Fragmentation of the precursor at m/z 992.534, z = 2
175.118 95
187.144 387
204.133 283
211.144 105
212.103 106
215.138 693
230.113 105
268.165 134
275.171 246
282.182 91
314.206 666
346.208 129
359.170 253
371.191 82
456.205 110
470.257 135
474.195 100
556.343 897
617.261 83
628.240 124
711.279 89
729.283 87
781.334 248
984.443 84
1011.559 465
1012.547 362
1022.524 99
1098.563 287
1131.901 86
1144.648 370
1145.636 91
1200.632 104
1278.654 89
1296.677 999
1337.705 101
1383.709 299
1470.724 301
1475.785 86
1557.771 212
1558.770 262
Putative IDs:
- TLVLSSSPTSPTQEPLAAGK: 99%
PTMs: none
Chemical formula: C86H146N22O31
Share of listed intensity explained: 59%
Bonds covered: 9 of 19
Protein match: Rab-3A-interacting protein (Rab3ip, Q62739)
Protein's organism: Rattus norvegicus
Order not fixed by the main ion series: T1-L2, P8-E14, P15-L16, G19-K20
Identified fragments:
187.144  a2
204.133  y2
211.144  internal PL
212.103  internal TQ-H2O
215.138  b2
230.113  internal TQ
275.171  y3
282.182  internal PLA
314.206  b3
346.208  y4
456.205  internal PTQE
556.343  y6
1278.654  y13-H2O
1296.677  y13
1383.709  y14
1557.771  y16
1558.770  y16 M+1

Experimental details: The biological source of the sample is Rattus norvegicus. Enzyme used for proteolysis: trypsin. Note that the data were acquired on Q Exactive with HCD fragmentation.